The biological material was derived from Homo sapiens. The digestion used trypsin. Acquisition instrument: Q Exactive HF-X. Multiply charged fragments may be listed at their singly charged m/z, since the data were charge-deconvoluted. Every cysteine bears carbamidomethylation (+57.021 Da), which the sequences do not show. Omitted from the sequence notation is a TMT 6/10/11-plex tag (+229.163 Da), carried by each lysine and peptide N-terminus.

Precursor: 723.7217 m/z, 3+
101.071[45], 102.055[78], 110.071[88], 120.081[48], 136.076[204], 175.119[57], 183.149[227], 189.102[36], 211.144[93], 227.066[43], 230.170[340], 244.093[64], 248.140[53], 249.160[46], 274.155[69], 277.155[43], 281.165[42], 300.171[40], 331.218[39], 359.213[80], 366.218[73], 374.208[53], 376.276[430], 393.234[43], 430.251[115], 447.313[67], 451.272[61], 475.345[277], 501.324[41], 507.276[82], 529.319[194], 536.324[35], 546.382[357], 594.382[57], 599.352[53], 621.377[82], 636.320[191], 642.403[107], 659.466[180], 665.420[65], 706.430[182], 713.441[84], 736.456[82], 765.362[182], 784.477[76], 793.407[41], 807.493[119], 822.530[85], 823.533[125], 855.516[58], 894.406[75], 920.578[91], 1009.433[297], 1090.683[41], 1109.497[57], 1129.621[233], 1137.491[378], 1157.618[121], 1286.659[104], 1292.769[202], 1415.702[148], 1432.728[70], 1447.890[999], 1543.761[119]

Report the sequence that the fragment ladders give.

Precursor (3+) at m/z 723.7217: neutral mass 2168.143 Da.

The y series is read from the C-terminus and starts from water plus a proton (19.018):
y1 376.276: +357.258 = K(+229.16)
y2 475.345: +99.069 = V
y3 546.382: +71.037 = A
y4 659.466: +113.084 = L/I
y5 822.530: +163.064 = Y
MH+ - last y ion: 1346.62 = a gap, left open

The b ions, taken from the N-terminus, build up from a proton (1.007):
b1 393.234: +392.227 = Y with the terminal +229.16
b 507.276: +114.042 = perhaps N, or G + G
b 636.320: +129.044 = E
b 765.362: +129.042 = E
b 894.406: +129.044 = E
b 1009.433: +115.027 = D
b 1137.491: +128.058 = Q

Between the cleavages of b 1137.491 and y 822.530, by the precursor mass: 210.14 = tentatively L/I + P, order unknown

Together the steps give Y(114.042 Da)EEEDQ(210.14 Da)YLAVK, with each open stretch written as its mass. Read L as L or I.

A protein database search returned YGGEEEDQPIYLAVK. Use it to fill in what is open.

The gap of 114.042 is GG, calculated 114.043.
The gap of 210.14 is PI, calculated 210.137.
The whole peptide comes to 2168.141 Da, against 2168.143 measured.

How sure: very high
Ions assigned:
- y1, 376.276
- y2, 475.345
- y3, 546.382
- y4, 659.466
- y5, 822.530
- b1, 393.234
- b3, 507.276
- b4, 636.320
- b5, 765.362
- b6, 894.406
- b7, 1009.433
- b8, 1137.491
- a8, 1109.497
- int(GGE), 244.093
- int(PIY), 374.208
- imm. Q, 101.071
- imm. E, 102.055
- imm. Y, 136.076
- tag ion, 230.170